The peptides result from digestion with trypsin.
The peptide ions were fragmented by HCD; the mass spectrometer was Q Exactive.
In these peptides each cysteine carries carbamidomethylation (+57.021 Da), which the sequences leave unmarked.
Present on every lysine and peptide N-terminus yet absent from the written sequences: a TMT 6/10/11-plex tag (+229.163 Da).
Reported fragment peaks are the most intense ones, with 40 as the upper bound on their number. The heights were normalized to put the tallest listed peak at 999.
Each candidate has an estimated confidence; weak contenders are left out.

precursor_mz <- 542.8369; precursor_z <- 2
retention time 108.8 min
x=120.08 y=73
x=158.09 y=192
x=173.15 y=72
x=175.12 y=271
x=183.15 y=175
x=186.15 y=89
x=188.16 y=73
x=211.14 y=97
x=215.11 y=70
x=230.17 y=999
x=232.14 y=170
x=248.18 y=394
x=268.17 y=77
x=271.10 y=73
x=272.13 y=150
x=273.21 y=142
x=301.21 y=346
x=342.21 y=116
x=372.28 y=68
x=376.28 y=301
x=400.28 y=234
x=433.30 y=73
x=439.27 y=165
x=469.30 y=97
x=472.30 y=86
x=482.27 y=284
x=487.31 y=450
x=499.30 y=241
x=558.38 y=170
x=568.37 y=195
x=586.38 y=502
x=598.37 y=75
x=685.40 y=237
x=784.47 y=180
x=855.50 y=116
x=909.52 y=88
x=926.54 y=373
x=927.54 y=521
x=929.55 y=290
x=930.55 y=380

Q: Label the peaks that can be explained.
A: whole tag (230.17), b4 (586.38), b3 (487.31), b1 (301.21), y5-17 (482.27), y1 (175.12), y5 (499.30), y7 (685.40), b2 (400.28), b4-18 (568.37), y1-17 (158.09), y8 (784.47), int(PL-28) (183.15), a4 (558.38), y2 (232.14), y3-17 (272.13), a1 (273.21), b3-18 (469.30), int(PL) (211.14), int(PLG) (268.17), y6 (598.37), y2-17 (215.11), a2 (372.28)

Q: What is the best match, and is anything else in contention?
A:
* AVSVPLGGR	99%

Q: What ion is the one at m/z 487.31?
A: The peak at m/z 487.31 is b3: the first 3 residues (AVS), charge 1+.

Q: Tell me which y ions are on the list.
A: y1, y2, y5, y6, y7 and y8.